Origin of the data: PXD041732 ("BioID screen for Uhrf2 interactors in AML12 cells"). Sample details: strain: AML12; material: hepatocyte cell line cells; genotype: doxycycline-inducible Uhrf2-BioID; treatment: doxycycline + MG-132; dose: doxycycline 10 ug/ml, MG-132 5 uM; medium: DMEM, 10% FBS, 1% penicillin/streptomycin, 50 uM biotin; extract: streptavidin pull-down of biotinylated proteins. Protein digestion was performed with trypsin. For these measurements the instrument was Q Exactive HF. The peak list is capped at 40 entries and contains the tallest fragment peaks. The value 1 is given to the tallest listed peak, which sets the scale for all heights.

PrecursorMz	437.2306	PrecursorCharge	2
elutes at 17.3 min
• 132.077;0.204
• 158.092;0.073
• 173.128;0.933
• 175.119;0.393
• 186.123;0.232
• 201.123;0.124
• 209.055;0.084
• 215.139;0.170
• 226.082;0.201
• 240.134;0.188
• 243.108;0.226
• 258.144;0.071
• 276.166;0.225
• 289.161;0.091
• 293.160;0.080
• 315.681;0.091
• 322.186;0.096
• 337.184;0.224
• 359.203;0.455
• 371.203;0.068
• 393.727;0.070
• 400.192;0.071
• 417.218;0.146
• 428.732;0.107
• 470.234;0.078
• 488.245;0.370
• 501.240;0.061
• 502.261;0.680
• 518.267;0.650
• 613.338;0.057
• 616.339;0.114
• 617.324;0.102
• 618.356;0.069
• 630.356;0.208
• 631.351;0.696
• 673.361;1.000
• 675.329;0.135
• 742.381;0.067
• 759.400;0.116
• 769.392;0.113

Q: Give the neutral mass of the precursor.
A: Neutral mass: 872.447 Da; formula: (m/z − 1.00728) × 2.

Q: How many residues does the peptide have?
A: It has 7 residues.

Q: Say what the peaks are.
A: 175.119 = y1 +R, 289.161 = y2 +N, 417.218 = y3 +Q, 518.267 = y4 +T, 631.351 = y5 +L, 243.108 = b2 +NQ, 158.092 = y1-NH3, 400.192 = y3-NH3, 501.240 = y4-NH3, 613.338 = y5-H2O, 742.381 = y6-NH3, 371.203 = y6-H2O(2+), 226.082 = b2-NH3

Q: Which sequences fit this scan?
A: NQLTQNR
Reliability: confident, 99%
Further peaks fit a co-eluting peptide: SLGKEPSR (2+), giving 201.123 = b2, 258.144 = b3, 359.203 = y3, 488.245 = y4, 616.339 = y5, 673.361 = y6